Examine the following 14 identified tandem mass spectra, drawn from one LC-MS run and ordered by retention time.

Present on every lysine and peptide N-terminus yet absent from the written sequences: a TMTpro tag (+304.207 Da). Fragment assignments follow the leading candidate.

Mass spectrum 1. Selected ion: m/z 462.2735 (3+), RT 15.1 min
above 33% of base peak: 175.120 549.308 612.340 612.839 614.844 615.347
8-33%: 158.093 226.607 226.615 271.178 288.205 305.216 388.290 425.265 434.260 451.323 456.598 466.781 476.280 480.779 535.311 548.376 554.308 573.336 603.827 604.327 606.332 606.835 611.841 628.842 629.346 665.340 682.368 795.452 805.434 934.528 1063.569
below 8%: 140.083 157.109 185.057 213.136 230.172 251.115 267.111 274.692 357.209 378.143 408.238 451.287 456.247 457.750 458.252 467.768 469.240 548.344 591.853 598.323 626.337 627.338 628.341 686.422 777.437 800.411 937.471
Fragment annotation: y1 175.120, y2 288.205, y3 425.265, y3²⁺ 213.136, y4 554.308, y5 682.368, y6 795.452, y7²⁺ 476.280, b1 434.260, b5²⁺ 480.779, b6²⁺ 549.308, y1-H2O 157.109, y1-NH3 158.093, y2-NH3 271.178, y3-NH3 408.238, y5-NH3 665.340, y6-H2O 777.437, y7-NH3 934.528, y7-NH3²⁺ 467.768, b2-NH3 573.336, b3-NH3 686.422, precursor-NH3³⁺ 456.598, internal EH 267.111, whole tag 305.216
Leading candidate: ERLQEHLR
Estimated confidence: firm
Competing matches: none found

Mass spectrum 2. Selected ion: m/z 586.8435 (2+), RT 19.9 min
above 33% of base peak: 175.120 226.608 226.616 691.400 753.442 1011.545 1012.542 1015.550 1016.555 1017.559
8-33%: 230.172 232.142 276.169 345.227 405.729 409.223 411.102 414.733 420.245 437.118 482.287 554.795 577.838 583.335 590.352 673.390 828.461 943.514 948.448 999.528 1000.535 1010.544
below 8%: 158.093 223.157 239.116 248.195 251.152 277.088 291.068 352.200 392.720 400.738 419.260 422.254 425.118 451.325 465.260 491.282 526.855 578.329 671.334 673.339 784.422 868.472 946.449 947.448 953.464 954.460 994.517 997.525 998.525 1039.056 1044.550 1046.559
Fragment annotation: y1 175.120, y2 232.142, y3 345.227, y4 482.287, y5 583.335, y7 753.442, b1 420.245, b2 491.282, b3 590.352, b4 691.400, b5 828.461, b5²⁺ 414.733, y1-NH3 158.093, y4-NH3 465.260, b4-H2O 673.390, b5-H2O²⁺ 405.729, precursor-H2O²⁺ 577.838, precursor-NH3²⁺ 578.329, internal THI 352.200, internal AVTH 409.223
Leading candidate: DAVTHIGR
Estimated confidence: firm
Competing matches: none found

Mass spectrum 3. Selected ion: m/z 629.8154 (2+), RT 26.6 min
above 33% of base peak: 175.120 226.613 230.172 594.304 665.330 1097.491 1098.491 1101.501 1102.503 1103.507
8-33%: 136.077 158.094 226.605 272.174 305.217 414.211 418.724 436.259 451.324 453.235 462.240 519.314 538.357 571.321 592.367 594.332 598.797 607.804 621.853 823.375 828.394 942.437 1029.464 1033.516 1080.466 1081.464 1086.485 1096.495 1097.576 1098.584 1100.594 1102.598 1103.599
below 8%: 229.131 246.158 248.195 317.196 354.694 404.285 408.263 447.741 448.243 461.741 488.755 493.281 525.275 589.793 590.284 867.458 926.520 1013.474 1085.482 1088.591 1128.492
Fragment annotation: y1 175.120, y2 246.158, y3 317.196, y5 594.304, y8 823.375, b1 436.259, b2 493.281, b4 665.330, b5 828.394, b6 942.437, b7 1013.474, y1-NH3 158.094, y2-NH3 229.131, y4-NH3 414.211, a1 408.263, imm Y 136.077, whole tag 305.217
Leading candidate: MGGDYNAAR
Estimated confidence: firm
Competing matches: none found

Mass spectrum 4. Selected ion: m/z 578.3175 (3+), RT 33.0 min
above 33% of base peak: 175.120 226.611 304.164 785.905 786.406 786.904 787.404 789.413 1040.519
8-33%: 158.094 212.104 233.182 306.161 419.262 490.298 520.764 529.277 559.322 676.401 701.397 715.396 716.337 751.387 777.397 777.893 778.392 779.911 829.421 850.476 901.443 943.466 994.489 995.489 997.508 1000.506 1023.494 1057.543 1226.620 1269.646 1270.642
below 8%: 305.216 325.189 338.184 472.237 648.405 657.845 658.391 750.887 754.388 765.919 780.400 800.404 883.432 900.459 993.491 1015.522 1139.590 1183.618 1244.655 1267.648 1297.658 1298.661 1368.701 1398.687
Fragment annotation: y1 175.120, y2 304.164, y9 1057.543, y9²⁺ 529.277, y12²⁺ 657.845, b1 419.262, b2 490.298, b4 676.401, b11²⁺ 715.396, b12²⁺ 779.911, y1-NH3 158.094, y6-NH3 716.337, y7-NH3 829.421, y8-NH3 943.466, y8-NH3²⁺ 472.237, y9-NH3 1040.519, y9-NH3²⁺ 520.764, y10-NH3 1139.590, y11-NH3 1226.620, y12-NH3 1297.658, b3-H2O 559.322, b4-H2O 658.391, a4 648.405, internal PNL 325.189, whole tag 305.216, y12-NH3+i 1298.661
Leading candidate: NASVPNLRGSEER
Estimated confidence: good
Competing matches: none found

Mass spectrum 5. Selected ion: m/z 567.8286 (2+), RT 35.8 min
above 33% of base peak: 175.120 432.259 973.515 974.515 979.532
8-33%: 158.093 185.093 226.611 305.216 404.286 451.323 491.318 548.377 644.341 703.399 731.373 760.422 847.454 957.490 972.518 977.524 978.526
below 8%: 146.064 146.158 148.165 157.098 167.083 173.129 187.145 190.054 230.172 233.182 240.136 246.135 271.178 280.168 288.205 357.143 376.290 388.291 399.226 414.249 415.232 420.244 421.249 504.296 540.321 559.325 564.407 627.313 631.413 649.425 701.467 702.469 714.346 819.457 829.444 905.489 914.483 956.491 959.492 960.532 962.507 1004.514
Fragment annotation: y1 175.120, y2 288.205, y4 432.259, y6 644.341, y7 731.373, b1 404.286, b2 491.318, b4 703.399, b5 760.422, b6 847.454, b7 960.532, y1-NH3 158.093, y2-NH3 271.178, y4-H2O 414.249, y4-NH3 415.232, y6-NH3 627.313, y7-NH3 714.346, b6-H2O 829.444, a1 376.290, a6 819.457, internal SPDG 357.143, whole tag 305.216
Leading candidate: VSPDGSLR
Estimated confidence: firm
Competing matches: none found

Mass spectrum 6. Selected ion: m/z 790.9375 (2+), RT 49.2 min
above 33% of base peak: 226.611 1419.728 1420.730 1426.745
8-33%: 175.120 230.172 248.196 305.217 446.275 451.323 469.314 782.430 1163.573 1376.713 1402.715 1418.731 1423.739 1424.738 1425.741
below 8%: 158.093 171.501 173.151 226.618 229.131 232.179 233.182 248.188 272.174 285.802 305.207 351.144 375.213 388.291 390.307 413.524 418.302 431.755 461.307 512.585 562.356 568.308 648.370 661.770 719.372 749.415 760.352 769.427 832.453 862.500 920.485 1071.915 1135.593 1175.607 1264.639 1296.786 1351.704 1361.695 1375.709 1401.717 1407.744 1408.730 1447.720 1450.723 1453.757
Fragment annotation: y1 175.120, y4 446.275, y7 719.372, y8 832.453, y11 1175.607, b3 648.370, b4 749.415, b5 862.500, b8 1135.593, y1-NH3 158.093, y2-NH3 229.131, precursor-NH3²⁺ 782.430, whole tag 305.217
Leading candidate: TQNTLASDSLAR
Estimated confidence: good
Competing matches: none found

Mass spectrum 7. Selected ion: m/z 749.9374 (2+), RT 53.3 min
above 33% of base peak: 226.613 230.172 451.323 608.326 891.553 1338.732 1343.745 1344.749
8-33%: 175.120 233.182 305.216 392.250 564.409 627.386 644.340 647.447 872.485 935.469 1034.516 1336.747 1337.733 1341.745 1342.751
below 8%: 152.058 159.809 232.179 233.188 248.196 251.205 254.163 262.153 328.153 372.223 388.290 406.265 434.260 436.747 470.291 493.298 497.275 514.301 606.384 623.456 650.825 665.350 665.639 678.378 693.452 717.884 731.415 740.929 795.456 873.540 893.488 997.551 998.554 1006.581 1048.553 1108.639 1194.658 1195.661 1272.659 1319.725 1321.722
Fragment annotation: y1 175.120, y4 514.301, y5 627.386, y7 893.488, y8 1006.581, b1 392.250, b2 493.298, b3 606.384, b5 872.485, b5²⁺ 436.747, y4-NH3 497.275, precursor-H2O²⁺ 740.929, whole tag 305.216
Leading candidate: STIHELPLER
Estimated confidence: good
Competing matches: none found

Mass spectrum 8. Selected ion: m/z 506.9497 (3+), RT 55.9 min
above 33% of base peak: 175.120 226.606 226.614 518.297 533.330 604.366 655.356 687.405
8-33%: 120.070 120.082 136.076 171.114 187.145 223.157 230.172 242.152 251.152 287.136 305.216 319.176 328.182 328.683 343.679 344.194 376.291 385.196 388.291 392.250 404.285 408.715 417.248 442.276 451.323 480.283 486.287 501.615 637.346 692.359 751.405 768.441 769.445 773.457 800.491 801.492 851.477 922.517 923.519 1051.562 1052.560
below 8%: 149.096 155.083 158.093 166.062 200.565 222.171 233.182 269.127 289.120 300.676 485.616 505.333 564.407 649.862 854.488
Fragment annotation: y1 175.120, y3 417.248, y4 518.297, y5 655.356, y5²⁺ 328.182, y6 768.441, b1 404.285, b2 533.330, b3 604.366, b4 751.405, y1-NH3 158.093, y2-NH3 287.136, y5-H2O 637.346, y5-H2O²⁺ 319.176, y7-CH4SO 851.477, y8-CH4SO 922.517, y9-CH4SO 1051.562, b4-CH4SO 687.405, b5-CH4SO 800.491, a1 376.291, a2 505.333, precursor-CH4SO³⁺ 485.616, whole tag 305.216
Leading candidate: VEAM[Oxidation]LHTLER
Estimated confidence: firm
Competing matches: none found

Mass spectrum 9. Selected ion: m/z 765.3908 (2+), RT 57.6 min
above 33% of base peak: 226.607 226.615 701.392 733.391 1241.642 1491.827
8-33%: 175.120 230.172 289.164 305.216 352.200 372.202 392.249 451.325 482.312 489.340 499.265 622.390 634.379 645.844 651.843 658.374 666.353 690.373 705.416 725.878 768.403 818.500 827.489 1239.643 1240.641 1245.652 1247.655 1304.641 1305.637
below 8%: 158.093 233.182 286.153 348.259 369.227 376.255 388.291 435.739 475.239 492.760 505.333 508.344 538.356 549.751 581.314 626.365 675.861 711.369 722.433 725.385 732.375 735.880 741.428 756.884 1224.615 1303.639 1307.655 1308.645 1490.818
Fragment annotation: y1 175.120, y2 289.164, b1 392.249, b2 505.333, b3 634.379, b4 705.416, b5 818.500, y1-NH3 158.093, y3-CH4SO 372.202, precursor-CH4SO²⁺ 733.391, precursor-NH3²⁺ 756.884, whole tag 305.216
Leading candidate: SIEALM[Oxidation]EM[Oxidation]NR
Estimated confidence: good
Competing matches: none found

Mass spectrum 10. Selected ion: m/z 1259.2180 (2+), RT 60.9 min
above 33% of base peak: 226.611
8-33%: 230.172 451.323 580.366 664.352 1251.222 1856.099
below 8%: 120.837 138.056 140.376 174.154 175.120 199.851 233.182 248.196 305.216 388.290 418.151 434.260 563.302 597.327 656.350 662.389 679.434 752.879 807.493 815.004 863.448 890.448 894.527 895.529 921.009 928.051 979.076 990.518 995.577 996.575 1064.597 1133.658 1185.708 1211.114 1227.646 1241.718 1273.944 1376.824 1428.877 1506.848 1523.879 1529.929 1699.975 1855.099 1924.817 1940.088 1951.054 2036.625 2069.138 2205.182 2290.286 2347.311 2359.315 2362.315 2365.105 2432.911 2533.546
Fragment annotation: y1 451.323, y2 580.366, y3 679.434, y4 807.493, y5 894.527, y6 995.577, b1 434.260, b2 563.302, b3 664.352, b5 890.448, whole tag 305.216, y5+i 895.529
Leading candidate: EETPEVTKTSQVEK
Estimated confidence: good
Competing matches: none found

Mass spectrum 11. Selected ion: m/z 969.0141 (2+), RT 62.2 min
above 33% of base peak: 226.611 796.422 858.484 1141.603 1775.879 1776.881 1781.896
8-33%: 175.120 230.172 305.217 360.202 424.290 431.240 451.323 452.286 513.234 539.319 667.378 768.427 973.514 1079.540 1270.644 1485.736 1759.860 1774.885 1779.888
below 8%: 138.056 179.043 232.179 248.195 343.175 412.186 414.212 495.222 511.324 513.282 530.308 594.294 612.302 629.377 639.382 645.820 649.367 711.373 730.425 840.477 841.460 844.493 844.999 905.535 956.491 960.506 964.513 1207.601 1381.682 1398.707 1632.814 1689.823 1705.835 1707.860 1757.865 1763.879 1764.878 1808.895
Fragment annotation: y1 175.120, y3 360.202, y4 431.240, y5 530.308, y6 629.377, y7 730.425, y8 858.484, y9 973.514, y11 1141.603, y12 1270.644, y13 1398.707, y14 1485.736, b1 452.286, b2 539.319, b3 667.378, b4 796.422, b6 964.513, b7 1079.540, b8 1207.601, y3-NH3 343.175, y4-NH3 414.212, y5-NH3 513.282, y8-H2O 840.477, y8-NH3 841.460, y9-NH3 956.491, y13-NH3 1381.682, b3-H2O 649.367, a1 424.290, a2 511.324, a3 639.382, a4 768.427, precursor-NH3²⁺ 960.506, internal PADQ 412.186, internal PADQT 513.234, internal PADQTV 612.302, whole tag 305.217
Leading candidate: FSQEPADQTVVAGQR
Estimated confidence: firm
Competing matches: none found

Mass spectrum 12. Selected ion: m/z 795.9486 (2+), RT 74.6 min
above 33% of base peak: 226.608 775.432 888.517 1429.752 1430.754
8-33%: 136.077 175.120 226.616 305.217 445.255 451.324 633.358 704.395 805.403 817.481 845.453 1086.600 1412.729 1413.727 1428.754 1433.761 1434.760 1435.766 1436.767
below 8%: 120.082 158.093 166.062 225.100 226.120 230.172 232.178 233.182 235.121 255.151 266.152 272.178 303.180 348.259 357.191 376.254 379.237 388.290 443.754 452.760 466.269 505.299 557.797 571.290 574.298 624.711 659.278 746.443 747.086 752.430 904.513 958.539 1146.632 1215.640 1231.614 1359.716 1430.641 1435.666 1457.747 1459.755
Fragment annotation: y1 175.120, y2 303.180, y4 445.255, y5 574.298, y8 845.453, y9 958.539, y10 1086.600, y11 1215.640, b1 376.254, b2 505.299, b3 633.358, b4 746.443, b5 817.481, b6 904.513, b8 1146.632, y1-NH3 158.093, y3-NH3 357.191, a1 348.259, whole tag 305.217
Leading candidate: AEQLASLEAAQR
Estimated confidence: firm
Competing matches: none found

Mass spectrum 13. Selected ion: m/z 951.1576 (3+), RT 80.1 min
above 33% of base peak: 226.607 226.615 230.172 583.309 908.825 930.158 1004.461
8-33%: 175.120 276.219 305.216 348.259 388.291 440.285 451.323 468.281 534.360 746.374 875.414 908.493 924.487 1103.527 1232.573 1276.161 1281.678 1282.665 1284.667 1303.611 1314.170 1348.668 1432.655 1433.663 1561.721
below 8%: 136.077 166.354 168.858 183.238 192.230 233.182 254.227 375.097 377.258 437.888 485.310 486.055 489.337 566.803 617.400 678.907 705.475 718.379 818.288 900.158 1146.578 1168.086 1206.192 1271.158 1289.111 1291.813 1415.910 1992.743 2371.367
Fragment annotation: y1 451.323, b1 468.281, b2 583.309, b3 746.374, b4 875.414, b5 1004.461, b6 1103.527, b7 1232.573, b8 1303.611, b9 1432.655, y2-CH4SO 534.360, a1 440.285, a3 718.379, imm Y 136.077, whole tag 305.216, b9+i 1433.663
Leading candidate: YDYEEVEAEGANKM[Oxidation]M[Oxidation]K
Estimated confidence: firm
Competing matches: none found

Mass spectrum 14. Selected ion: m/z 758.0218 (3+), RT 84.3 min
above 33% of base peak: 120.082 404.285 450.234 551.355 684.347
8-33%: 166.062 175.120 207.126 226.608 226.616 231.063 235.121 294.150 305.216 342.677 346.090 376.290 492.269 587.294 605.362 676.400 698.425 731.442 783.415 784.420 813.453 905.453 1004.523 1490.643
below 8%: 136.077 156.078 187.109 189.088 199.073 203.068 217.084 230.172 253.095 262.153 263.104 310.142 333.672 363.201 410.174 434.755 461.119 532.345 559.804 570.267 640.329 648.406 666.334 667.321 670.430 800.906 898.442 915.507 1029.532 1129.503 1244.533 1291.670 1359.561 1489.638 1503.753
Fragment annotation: y1 175.120, y2 262.153, y3 363.201, y4 450.234, y5 587.294, y5²⁺ 294.150, y6 684.347, y6²⁺ 342.677, y7 783.415, y8 898.442, b1 404.285, b2 551.355, b3 698.425, b4 813.453, b6 1029.532, b10 1489.638, y5-NH3 570.267, y6-H2O 666.334, y6-NH3 667.321, y6-H2O²⁺ 333.672, a1 376.290, a3 670.430, internal ST 189.088, internal DT-H2O 199.073, internal DD-CO 203.068, internal PH-CO 207.126, internal DT 217.084, internal DD 231.063, internal PH 235.121, internal FD 263.104, internal DDD 346.090, internal FFD 410.174, internal DDDD 461.119, imm F 120.082, whole tag 305.216
Leading candidate: VFFDTDDDDDVPHSTSR
Estimated confidence: firm
Competing matches: none found

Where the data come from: Sample species: Mus musculus. Recorded for this sample: run type: fraction series; material: neocortex; fraction: basic pH fraction 54. Proteins were proteolysed with trypsin. Which instrument and fragmentation? Orbitrap Exploris 480 and HCD.